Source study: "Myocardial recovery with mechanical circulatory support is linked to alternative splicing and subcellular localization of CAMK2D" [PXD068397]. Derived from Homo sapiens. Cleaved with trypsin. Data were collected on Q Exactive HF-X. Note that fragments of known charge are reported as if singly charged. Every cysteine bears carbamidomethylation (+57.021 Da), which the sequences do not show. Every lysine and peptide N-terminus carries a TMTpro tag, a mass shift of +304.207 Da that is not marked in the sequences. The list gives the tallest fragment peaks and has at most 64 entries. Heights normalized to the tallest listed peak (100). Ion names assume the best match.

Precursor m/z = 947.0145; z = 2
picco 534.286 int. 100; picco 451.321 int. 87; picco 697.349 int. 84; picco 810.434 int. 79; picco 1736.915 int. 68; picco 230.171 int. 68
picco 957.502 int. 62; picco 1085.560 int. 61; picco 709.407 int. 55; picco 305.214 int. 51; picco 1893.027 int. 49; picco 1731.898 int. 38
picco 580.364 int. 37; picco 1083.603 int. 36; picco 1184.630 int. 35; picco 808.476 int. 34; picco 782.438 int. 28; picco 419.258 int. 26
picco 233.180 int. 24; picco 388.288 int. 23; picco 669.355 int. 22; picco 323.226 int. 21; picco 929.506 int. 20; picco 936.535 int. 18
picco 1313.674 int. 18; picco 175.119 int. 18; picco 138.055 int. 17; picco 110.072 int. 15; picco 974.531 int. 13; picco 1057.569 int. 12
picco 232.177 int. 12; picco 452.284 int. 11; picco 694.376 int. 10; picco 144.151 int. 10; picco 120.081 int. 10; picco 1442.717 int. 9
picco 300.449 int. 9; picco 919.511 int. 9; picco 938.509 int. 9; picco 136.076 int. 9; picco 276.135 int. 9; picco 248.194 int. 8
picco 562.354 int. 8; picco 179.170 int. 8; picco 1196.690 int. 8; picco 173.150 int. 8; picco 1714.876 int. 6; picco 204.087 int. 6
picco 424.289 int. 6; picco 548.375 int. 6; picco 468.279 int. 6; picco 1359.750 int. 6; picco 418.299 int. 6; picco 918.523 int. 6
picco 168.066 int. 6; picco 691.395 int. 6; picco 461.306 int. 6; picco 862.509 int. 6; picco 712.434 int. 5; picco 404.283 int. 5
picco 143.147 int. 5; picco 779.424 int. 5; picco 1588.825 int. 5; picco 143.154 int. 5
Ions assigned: y1 (451.321), y2 (580.364), y3 (709.407), y4 (808.476), y5 (936.535), y6 (1083.603), y7 (1196.690), y8 (1359.750), b1 (419.258), b2 (534.286), b3 (697.349), b4 (810.434), b5 (957.502), b6 (1085.560), b7 (1184.630), b8 (1313.674), b9 (1442.717), y2-H2O (562.354), y3-H2O (691.395), y5-H2O (918.523), y5-NH3 (919.511), a3 (669.355), a4 (782.438), a5 (929.506), a6 (1057.569), parent-NH3++ (938.509), parent (1893.027), internal FQ (276.135), imm F (120.081), imm Y (136.076), cleaved tag (305.214)
Best hit: NDYLFQVEEK
Match probability: 0.99
Modified residues: only the fixed ones; Chemical formula: C74[13C]14H135N15[15N]4O26; Mass error: -1.7 ppm; Matched intensity: 68%; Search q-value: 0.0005; Source protein: Protein phosphatase 1 regulatory subunit 3A (PPP1R3A, Q16821); Residues: 628-637; Organism: Homo sapiens; Precursor neutral mass: 1892.014 Da; Order not fixed by the main ion series: none